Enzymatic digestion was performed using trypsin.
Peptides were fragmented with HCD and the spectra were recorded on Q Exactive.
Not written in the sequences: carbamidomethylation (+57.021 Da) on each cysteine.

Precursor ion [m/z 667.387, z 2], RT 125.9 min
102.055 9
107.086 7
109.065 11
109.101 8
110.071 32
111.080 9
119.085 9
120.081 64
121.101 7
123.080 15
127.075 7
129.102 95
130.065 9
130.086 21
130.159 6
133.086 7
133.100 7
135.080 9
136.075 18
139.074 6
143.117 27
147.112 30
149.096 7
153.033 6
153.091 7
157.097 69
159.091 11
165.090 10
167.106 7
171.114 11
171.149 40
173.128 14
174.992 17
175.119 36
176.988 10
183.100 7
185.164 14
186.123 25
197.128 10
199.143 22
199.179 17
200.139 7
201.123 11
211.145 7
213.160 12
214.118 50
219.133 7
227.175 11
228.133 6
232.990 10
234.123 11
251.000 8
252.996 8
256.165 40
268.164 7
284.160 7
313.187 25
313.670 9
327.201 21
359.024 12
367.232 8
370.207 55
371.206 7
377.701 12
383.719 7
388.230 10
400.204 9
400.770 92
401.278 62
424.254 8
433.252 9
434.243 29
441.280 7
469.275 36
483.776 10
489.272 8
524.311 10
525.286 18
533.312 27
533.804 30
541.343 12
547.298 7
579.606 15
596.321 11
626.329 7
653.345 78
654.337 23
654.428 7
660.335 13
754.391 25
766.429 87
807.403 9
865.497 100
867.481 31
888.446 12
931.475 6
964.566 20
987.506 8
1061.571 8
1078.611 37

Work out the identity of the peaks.
175.119  y1+ +R
388.230  y3+ +NV
525.286  y4+ +H
596.321  y5+ +A
653.345  y6+ +G
766.429  y7+ +L
383.719  y7++
865.497  y8+ +V
433.252  y8++
964.566  y9+ +V
1078.611  y10+ +N
157.097  b1+ +(carb)-L
256.165  b2+ +V
370.207  b3+ +N
469.275  b4+ +V
371.206  y3-NH3+
129.102  a1+
441.280  a4+
313.187  internal-VNV
110.071  imm(H)

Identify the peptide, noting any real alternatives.
(carb)-LVNVVLGAHNVR
Confidence: 90%
Other possibilities: none found

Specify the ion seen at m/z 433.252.
The ion y8++ gives the peak at m/z 433.252; it corresponds to the last 8 residues (VLGAHNVR), charge 2+.

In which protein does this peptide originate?
Myeloblastin (PRTN3, P24158, Homo sapiens), residues 80 to 91.